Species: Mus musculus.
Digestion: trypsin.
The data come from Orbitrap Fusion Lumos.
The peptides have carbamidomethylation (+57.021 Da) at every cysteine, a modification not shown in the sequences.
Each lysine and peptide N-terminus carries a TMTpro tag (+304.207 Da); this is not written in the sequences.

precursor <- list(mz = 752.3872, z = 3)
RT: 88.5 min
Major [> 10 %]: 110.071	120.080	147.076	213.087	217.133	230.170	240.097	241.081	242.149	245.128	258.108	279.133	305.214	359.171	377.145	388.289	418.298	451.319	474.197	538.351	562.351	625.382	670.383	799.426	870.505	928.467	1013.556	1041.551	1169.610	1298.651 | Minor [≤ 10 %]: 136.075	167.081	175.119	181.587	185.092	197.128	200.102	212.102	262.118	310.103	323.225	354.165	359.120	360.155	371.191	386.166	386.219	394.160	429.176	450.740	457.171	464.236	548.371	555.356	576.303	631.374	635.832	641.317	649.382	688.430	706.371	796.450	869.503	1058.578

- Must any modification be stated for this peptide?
  Modifications to report: none.

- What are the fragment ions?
  b5 at 928.467; b8 at 1298.651; b6 at 1041.551; b7 at 1169.610; b4 at 799.426; y2-18 at 258.108; tag ion at 305.214; b3 at 670.383; b1 at 418.298; y1 at 147.076; a6 at 1013.556; imm. H at 110.071; y3-18 at 386.166; int. EIQ at 371.191; b9^2 at 706.371; b2 at 555.356; b8-17^2 at 641.317; b7-18^2 at 576.303

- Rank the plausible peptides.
  LHDEEIQELQAQIQEQ [0.99]

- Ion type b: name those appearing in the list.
  b1, b2, b3, b4, b5, b6, b7, b8 and b9.

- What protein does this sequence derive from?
  Vimentin (Vim, P20152), residues 237 to 252.

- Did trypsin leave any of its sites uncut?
  No.